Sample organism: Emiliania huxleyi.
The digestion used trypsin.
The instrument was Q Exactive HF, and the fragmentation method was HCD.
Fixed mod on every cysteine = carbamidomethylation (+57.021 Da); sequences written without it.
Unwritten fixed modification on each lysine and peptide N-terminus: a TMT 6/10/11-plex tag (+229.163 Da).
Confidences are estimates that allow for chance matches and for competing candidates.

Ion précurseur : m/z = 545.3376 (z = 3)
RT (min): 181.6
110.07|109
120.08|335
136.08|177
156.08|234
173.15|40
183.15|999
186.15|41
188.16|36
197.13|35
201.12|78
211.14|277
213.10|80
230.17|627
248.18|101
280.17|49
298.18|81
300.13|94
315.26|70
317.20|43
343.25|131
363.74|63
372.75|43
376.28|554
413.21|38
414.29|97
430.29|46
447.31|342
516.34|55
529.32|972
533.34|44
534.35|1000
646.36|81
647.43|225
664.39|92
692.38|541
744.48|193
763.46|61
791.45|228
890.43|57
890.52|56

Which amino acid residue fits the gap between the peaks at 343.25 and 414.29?
The residue mass of alanine (A) is 71.04, which matches the gap of 71.04.

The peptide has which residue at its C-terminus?
Lysine [K].

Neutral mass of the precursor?
1632.991 Da [(m/z − 1.00728) × 3].

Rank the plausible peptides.
1. LADYVVPLSAK (0.99)

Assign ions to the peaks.
y3+ 534.35, PL-CO internal 183.15, b3+ 529.32, tag ion 230.17, y1+ 376.28, b4+ 692.38, y2+ 447.31, PL internal 211.14, b5+ 791.45, y4+ 647.43, y5+ 744.48, imm Y 136.08, b1+ 343.25, b2+ 414.29, a4+ 664.39, PLS internal 298.18, LS internal 201.12, a1+ 315.26, y5-H2O++ 363.74, a5+ 763.46, b6+ 890.52, y3-H2O+ 516.34, PLS-H2O internal 280.17, y2-NH3+ 430.29, y5++ 372.75, VP internal 197.13

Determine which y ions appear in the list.
y1, y2, y3, y4 and y5.

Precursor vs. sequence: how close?
Error +3.3 ppm vs. calculated m/z 545.3358.

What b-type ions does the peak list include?
b1, b2, b3, b4, b5 and b6.